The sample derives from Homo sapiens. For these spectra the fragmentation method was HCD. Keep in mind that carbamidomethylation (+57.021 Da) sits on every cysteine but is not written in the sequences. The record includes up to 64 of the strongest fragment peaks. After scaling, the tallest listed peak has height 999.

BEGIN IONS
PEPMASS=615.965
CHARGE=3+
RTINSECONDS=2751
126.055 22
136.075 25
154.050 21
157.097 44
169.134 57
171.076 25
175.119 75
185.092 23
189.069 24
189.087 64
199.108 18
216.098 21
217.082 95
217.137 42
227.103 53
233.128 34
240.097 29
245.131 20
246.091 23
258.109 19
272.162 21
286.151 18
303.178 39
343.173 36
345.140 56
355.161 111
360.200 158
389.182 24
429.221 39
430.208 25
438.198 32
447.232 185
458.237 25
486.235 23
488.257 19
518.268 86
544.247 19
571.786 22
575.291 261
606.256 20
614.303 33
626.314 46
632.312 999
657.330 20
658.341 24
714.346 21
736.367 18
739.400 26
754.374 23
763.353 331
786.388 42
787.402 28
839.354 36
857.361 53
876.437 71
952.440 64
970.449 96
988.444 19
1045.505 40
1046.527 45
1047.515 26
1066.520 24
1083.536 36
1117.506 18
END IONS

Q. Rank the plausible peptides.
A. SEQPEQTGLLMGGASGGAR (prob. 99%)

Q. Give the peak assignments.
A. 632.312 -> y(8); 763.353 -> y(9); 575.291 -> y(7); 447.232 -> y(5); 360.200 -> y(4); 355.161 -> EQP internal; 970.449 -> b(9); 217.082 -> b(2); 518.268 -> y(6); 175.119 -> y(1); 876.437 -> y(10); 952.440 -> b(9)-H2O; 189.087 -> a(2); 345.140 -> b(3); 227.103 -> PE internal; 857.361 -> b(8); 626.314 -> PEQTGL internal; 217.137 -> LM-CO internal; 429.221 -> y(5)-H2O; 303.178 -> y(3); 839.354 -> b(8)-H2O; 1083.536 -> b(10); 343.173 -> y(4)-NH3; 614.303 -> y(8)-H2O; 240.097 -> EQ-H2O internal; 430.208 -> y(5)-NH3; 189.069 -> MG internal; 246.091 -> MGG internal; 216.098 -> GAS internal; 272.162 -> TGL internal; 245.131 -> LM internal; 258.109 -> EQ internal; 199.108 -> PE-CO internal; 286.151 -> y(3)-NH3